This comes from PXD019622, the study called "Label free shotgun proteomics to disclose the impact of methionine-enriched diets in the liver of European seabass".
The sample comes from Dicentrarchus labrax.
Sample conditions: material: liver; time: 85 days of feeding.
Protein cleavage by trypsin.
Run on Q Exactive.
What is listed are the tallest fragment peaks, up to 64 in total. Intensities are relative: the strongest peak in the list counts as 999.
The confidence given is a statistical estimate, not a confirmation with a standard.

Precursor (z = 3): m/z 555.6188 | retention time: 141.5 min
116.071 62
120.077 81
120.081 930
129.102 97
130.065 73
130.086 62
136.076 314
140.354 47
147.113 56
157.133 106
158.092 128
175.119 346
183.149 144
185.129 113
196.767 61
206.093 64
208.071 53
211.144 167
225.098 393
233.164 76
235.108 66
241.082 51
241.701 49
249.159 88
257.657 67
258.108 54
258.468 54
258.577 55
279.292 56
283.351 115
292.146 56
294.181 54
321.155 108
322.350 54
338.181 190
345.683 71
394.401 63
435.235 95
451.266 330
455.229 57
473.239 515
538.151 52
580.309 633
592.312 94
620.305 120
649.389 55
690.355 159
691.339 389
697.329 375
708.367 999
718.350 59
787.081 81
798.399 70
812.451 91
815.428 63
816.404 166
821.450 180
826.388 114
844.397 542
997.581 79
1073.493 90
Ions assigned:
120.08: imm. F
136.08: imm. Y
158.09: y1-NH3+
175.12: y1+
183.15: internal PL-CO
211.14: internal PL
225.10: b2+
258.11: internal QE
321.16: y2-NH3+
338.18: y2+
345.68: y5-H2O++
435.24: b4+
451.27: y3+
473.24: internal PLFD
580.31: y4+
620.31: internal PLFDF
690.36: y5-H2O+
691.34: y5-NH3+
697.33: b6+
708.37: y5+
816.40: a7+
821.45: y6+
826.39: b7-H2O+
844.40: b7+
Leading candidate: SHPLFDFIQELYR (prob. 0.99)
Share of listed intensity explained: 74%
Protein match: 5'-3' exoribonuclease (xrn2, A0A8C4FAW2)
Order not shown by the fragments: S1-H2, P3-L4, F5-D6